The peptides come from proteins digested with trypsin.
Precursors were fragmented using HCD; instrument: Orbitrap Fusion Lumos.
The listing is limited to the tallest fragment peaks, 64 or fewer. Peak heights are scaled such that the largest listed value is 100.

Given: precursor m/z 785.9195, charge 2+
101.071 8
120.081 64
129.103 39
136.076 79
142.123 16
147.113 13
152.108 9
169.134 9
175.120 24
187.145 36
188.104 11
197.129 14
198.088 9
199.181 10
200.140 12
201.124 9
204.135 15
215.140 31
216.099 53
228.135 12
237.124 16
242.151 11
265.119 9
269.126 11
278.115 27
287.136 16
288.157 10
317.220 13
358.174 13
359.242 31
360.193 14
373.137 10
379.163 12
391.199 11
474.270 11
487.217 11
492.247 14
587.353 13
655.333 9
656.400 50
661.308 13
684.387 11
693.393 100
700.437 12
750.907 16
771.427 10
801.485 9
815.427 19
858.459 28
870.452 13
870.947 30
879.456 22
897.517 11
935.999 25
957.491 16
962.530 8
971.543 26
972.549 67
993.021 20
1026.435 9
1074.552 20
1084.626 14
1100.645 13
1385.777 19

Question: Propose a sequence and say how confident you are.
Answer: NTAAELLSDPELLGK (high, 99%)

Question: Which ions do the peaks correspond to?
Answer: 147.113 = y1, 204.135 = y2, 317.220 = y3, 656.400 = y6, 771.427 = y7, 858.459 = y8, 971.543 = y9, 1084.626 = y10, 216.099 = b2, 287.136 = b3, 358.174 = b4, 487.217 = b5, 129.103 = y1-H2O, 198.088 = b2-H2O, 269.126 = b3-H2O, 188.104 = a2

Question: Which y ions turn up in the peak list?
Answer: y1, y2, y3, y6, y7, y8, y9 and y10.

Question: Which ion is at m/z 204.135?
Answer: At m/z 204.135 the ion is y2, which denotes the last 2 residues (GK), charge 1+.

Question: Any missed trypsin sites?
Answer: Missed sites: 0.

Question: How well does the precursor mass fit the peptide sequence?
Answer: m/z (calc) = 785.9198; error = -0.4 ppm.